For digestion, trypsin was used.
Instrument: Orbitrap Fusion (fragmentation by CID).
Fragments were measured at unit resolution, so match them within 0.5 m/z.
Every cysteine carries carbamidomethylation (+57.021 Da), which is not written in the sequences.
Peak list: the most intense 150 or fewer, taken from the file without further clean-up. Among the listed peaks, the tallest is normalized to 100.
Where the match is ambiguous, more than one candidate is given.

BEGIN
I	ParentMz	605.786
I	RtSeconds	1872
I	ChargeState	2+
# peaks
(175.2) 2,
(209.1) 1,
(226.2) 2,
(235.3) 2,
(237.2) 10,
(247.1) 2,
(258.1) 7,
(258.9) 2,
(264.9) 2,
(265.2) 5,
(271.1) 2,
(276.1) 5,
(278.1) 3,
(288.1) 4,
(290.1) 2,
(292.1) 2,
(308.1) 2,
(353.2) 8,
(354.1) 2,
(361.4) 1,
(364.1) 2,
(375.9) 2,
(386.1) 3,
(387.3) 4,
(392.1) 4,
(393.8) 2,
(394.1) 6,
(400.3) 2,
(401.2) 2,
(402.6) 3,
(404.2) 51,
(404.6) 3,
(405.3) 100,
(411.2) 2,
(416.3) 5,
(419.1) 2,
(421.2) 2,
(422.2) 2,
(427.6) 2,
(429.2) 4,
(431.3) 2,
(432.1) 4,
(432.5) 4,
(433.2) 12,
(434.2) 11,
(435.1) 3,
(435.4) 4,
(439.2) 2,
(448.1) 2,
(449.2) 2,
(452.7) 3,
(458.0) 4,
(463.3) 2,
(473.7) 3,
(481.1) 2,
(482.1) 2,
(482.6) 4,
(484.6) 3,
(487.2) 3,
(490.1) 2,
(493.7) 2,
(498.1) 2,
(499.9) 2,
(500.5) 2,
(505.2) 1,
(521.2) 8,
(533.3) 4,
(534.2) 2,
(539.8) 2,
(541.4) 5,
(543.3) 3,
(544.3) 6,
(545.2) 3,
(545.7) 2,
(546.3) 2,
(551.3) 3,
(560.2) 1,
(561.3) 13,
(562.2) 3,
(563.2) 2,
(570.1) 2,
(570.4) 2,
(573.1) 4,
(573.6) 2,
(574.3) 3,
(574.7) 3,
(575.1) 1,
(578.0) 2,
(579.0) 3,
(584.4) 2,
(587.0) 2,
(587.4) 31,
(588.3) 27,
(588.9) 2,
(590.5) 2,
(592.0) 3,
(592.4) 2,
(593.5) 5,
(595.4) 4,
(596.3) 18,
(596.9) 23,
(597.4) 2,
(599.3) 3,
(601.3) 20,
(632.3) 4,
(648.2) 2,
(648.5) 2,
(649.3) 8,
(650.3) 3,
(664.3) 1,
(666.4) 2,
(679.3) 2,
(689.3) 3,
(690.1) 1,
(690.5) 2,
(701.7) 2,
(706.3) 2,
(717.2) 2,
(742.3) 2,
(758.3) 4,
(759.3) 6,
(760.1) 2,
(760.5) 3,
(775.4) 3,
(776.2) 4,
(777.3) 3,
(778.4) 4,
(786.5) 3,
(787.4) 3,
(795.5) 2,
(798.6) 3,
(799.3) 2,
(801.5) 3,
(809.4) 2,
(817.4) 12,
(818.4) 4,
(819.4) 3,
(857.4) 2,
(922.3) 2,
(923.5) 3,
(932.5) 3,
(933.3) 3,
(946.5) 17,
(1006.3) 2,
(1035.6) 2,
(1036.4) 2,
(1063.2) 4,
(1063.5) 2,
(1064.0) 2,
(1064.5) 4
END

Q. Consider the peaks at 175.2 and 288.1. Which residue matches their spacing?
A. The gap comes to 112.9. The residue that fits is leucine or isoleucine (L/I), residue mass 113.1.

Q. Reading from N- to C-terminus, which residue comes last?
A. Arginine, symbol R.

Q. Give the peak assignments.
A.
ion	m/z
y1	175.2
y2	288.1
y3	416.3
y4	487.2
y5	544.3
y6	601.3
y8	817.4
y9	946.5
b2	265.2
b3	394.1
b9	923.5
b10	1036.4
b4-H2O	463.3
b6-H2O	649.3
a2	237.2
parent-H2O++	596.9
y5 13C	545.2
b6-H2O 13C	650.3
y8 13C	818.4

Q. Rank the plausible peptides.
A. {"TYESEGGAQIR": "99%"}